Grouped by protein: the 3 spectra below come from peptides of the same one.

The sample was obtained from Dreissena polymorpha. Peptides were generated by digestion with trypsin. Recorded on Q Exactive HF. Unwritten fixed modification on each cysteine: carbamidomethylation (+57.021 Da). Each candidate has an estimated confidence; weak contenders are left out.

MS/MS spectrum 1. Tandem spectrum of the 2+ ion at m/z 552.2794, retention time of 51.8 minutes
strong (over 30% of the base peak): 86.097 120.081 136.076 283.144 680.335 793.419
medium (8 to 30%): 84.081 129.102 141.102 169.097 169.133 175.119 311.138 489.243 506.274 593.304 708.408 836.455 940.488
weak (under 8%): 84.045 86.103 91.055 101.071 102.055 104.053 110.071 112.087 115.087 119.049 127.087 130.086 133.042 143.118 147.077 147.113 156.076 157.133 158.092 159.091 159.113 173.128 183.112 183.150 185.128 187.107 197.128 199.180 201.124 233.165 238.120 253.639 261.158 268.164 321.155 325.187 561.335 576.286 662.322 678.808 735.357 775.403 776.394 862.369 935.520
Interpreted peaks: Imm-L/I = 86.097; Imm-R-NH3 = 112.087; Imm-F = 120.081; Imm-Y = 136.076; internal PA-CO = 141.102; y1-NH3+ = 158.092; internal PA = 169.097; internal LS-CO = 173.128; y1+ = 175.119; internal LS-H2O = 183.112; internal LS = 201.124; internal FL-CO = 233.165; y4++ = 253.639; internal FL = 261.158; a2+ = 283.144; b2+ = 311.138; y2-NH3+ = 321.155; y4-NH3+ = 489.243; y4+ = 506.274; y5+ = 593.304; y6-H2O+ = 662.322; y6+ = 680.335; y7-H2O+ = 775.403; y7-NH3+ = 776.394; y7+ = 793.419; y8+ = 940.488
Sequences that fit:
  YFLSSPAYR, 0.99

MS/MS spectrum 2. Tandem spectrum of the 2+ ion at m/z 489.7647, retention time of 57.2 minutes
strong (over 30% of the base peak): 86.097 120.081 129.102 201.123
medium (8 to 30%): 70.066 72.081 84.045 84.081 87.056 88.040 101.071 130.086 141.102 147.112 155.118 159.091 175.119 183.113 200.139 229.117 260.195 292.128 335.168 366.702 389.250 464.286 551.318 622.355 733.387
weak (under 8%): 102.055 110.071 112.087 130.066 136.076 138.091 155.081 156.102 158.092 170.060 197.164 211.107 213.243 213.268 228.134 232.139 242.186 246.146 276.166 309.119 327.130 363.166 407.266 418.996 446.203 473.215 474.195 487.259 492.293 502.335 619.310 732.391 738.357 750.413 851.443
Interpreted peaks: Imm-Q-NH3 = 84.045; Imm-K-NH3 = 84.081; Imm-L/I = 86.097; a1+ = 88.040; Imm-Q = 101.071; Imm-F = 120.081; y1-H2O+ = 129.102; y1-NH3+ = 130.086; y1+ = 147.112; a2+ = 201.123; b2-H2O+ = 211.107; b2+ = 229.117; y2-H2O+ = 242.186; y2+ = 260.195; internal SGF = 292.128; internal ASGF = 363.166; y7-H2O++ = 366.702; y3+ = 407.266; y4+ = 464.286; y5+ = 551.318; y6+ = 622.355; y7-NH3+ = 733.387; y7+ = 750.413
Sequences that fit:
  DLQASGFLK, 0.99

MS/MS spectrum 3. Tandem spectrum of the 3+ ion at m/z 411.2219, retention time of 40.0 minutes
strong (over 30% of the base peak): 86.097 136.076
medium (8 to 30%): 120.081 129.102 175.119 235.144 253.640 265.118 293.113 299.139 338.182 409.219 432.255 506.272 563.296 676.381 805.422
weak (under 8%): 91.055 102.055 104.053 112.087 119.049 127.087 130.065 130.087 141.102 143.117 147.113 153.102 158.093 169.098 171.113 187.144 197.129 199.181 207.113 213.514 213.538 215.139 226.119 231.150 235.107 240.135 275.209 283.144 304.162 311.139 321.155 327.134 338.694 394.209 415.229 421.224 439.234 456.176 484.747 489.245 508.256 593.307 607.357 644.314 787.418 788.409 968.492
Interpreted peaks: Imm-L/I = 86.097; Imm-R-NH3 = 112.087; Imm-F = 120.081; Imm-Y = 136.076; internal PA-CO = 141.102; y1-NH3+ = 158.093; internal PA = 169.098; y1+ = 175.119; internal AY-CO = 207.113; internal AY = 235.107; y4++ = 253.640; internal YF-CO = 283.144; internal YF = 311.139; y2-NH3+ = 321.155; y2+ = 338.182; y3+ = 409.219; b3-H2O+ = 421.224; b3+ = 439.234; y4-NH3+ = 489.245; y4+ = 506.272; y5+ = 593.307; b7-H2O+ = 805.422
Sequences that fit:
  KYFLSSPAYR, 0.99
Apparently also in the isolation window: VYYELMKER, charge 3, m/z 410.88; its peaks: y2+ = 304.162; y3+ = 432.255; y4+ = 563.296; y5+ = 676.381; y7+ = 968.492

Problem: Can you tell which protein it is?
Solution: dynamin GTPase (DPMN_149681, A0A9D4J4X5).

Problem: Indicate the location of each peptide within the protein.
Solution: KYFLSSPAYR (203-212), YFLSSPAYR (204-212), DLQASGFLK (515-523).

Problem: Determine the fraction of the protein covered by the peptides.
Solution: 2%, that is 19 of 811 residues.